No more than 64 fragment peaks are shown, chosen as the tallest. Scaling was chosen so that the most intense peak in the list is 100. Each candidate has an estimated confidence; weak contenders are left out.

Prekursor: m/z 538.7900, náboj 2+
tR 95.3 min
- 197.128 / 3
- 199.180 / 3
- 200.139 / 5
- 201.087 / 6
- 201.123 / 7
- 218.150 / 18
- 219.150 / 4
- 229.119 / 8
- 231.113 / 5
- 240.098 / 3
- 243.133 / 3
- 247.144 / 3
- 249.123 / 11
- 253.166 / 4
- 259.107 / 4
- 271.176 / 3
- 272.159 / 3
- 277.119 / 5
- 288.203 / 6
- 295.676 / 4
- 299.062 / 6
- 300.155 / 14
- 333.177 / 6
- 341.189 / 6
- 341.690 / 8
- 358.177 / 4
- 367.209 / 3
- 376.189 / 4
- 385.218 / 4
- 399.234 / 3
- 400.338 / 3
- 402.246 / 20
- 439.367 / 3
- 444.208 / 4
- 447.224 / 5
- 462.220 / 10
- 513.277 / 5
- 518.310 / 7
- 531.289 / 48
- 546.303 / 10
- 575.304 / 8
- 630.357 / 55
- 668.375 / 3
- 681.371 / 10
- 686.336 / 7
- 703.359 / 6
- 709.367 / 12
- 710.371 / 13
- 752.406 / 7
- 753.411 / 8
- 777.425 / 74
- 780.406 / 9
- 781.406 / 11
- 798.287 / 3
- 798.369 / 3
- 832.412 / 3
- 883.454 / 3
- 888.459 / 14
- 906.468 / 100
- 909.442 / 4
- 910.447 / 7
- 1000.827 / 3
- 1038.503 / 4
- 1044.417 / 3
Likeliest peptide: AVEFVENIR
Match confidence: 0.99
Modifications: none
Elemental formula: C48H77N13O15
Calculated monoisotopic mass: 1075.5662 Da
Precursor error: -0.7 ppm
Matched intensity: 62%
Backbone bonds with an ion: 6 of 8
Species: Chlorobaculum tepidum
Precursor neutral mass: 1075.565 Da
Peak assignments: y_7 906.468 | y_6 777.425 | y_5 630.357 | y_4 531.289 | y_3 402.246 | b_3 300.155 | y_7-18 888.459 | internal EF-28 249.123 | internal VE 229.119 | internal VE-28 201.123 | y_2 288.203 | y_4-18 513.277 | internal EF 277.119 | b_4 447.224 | internal FV-28 219.150 | y_3-17 385.218 | internal EF-18 259.107 | internal VEF 376.189 | internal VEF-18 358.177 | a_3 272.159 | internal FV 247.144 | y_2-17 271.176
Likely also present: LREFYAEQIEDAK/3 at m/z 537.94, with y_2 218.150 | y_3 333.177 | b_3 399.234 | y_4 462.220 | b_4 546.303 | y_5 575.304 | y_6 703.359 | b_5 709.367 | b_6 780.406 | b_7 909.442

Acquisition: The sample comes from Chlorobaculum tepidum TLS. Conditions of this sample: material: whole cell lysate; time: 40 hours post incubation. Protease: trypsin. Fragment ions were generated by HCD.